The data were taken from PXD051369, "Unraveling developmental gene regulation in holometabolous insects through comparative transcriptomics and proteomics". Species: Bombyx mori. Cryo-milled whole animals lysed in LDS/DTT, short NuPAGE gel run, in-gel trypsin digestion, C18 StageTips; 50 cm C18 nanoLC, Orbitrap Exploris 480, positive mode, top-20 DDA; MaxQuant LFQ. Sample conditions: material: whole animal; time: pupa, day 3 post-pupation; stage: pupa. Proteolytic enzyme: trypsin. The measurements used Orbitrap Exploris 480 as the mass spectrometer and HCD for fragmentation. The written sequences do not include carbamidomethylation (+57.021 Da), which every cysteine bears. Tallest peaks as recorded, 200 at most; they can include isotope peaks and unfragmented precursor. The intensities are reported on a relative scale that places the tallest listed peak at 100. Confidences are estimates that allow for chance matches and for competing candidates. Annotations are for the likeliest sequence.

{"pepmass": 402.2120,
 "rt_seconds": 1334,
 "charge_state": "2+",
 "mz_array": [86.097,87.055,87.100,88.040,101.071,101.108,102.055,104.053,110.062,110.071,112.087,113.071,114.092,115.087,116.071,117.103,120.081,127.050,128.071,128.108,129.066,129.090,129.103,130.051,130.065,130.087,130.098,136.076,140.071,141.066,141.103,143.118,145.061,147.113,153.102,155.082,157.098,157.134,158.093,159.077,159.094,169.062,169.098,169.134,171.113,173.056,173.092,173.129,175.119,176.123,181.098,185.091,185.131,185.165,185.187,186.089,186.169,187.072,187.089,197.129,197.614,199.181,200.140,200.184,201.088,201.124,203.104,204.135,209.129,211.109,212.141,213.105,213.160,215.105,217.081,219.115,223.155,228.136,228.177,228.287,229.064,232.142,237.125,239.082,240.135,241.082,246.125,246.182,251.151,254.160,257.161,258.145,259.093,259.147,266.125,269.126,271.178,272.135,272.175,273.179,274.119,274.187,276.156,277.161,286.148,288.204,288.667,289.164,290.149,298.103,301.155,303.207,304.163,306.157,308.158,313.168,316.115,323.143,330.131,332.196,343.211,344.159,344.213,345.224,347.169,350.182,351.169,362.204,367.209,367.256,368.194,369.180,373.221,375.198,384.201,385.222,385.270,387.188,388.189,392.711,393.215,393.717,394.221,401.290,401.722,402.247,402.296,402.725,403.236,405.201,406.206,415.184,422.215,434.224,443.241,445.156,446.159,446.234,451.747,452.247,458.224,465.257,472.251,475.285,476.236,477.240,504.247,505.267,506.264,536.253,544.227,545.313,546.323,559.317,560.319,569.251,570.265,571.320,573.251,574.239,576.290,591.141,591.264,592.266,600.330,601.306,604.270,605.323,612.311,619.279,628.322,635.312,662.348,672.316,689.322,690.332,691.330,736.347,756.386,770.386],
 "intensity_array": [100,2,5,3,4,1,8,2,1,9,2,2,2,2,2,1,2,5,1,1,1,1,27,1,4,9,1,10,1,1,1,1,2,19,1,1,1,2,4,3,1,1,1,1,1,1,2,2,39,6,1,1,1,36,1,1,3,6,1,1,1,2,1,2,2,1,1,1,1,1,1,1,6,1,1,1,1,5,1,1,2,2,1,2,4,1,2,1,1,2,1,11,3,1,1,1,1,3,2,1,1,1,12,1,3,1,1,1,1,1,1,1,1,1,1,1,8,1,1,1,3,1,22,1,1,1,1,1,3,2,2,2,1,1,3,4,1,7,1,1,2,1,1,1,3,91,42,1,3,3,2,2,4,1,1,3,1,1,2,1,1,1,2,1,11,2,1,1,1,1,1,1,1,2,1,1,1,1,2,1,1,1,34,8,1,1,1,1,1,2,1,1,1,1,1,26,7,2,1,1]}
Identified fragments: imm(L/I) = 86.10 | imm(L/I) 13C = 87.10 | imm(D) = 88.04 | imm(K) = 101.11 | imm(E) = 102.06 | y1-H2O = 129.10 | y1-NH3 = 130.09 | y1 = 147.11 | internal DA-CO = 159.08 | internal AE-CO = 173.09 | a2 = 185.17 | a2 13C = 186.17 | internal DA = 187.07 | internal AE = 201.09 | b2 = 213.16 | internal EE-H2O = 241.08 | y2-H2O = 258.15 | internal EE = 259.09 | y2-H2O 13C = 259.15 | y2 = 276.16 | y2 13C = 277.16 | internal DAE-H2O = 298.10 | internal DAE = 316.12 | internal AEE = 330.13 | y3-H2O = 387.19 | y3-H2O 13C = 388.19 | y3 = 405.20 | y3 13C = 406.21 | internal VDAE = 415.18 | internal DAEE = 445.16 | internal DAEE 13C = 446.16 | y4-H2O = 458.22 | y4 = 476.24 | y4 13C = 477.24 | y5-H2O = 573.25 | y5-NH3 = 574.24 | y5 = 591.26 | y5 13C = 592.27 | y6-H2O = 672.32 | y6 = 690.33 | y6 13C = 691.33
Peptide call: IVDAEEK
Conf.: near certain
Bond coverage: 6 of 6
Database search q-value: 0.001